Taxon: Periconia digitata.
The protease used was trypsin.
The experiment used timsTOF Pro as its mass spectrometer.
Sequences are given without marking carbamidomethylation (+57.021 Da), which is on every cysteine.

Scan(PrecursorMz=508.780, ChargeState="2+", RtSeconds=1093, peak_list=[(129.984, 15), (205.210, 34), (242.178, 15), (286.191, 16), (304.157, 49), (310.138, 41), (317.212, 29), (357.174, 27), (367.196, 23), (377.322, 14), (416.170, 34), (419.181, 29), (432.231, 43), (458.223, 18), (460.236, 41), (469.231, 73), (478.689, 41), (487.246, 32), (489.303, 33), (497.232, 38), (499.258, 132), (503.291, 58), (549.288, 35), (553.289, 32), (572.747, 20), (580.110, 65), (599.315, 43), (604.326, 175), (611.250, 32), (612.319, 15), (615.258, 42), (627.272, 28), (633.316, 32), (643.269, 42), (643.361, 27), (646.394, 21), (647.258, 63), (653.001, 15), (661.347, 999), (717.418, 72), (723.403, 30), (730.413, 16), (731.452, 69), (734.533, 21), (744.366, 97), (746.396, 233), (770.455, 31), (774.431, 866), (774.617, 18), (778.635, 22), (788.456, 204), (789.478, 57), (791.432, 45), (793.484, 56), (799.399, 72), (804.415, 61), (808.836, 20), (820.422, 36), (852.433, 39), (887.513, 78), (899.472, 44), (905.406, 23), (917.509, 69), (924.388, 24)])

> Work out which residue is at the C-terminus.
K, that is, lysine.

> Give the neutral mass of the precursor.
A neutral mass of 1015.545 Da follows from (m/z − 1.00728) × 2.

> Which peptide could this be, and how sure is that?
ELIGDATVAK - secure, 99%

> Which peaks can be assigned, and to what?
y7 (661.347), y8 (774.431), y6 (604.326), y9 (887.513), b9-H2O (852.433), y5 (489.303), internal IGDA (357.174)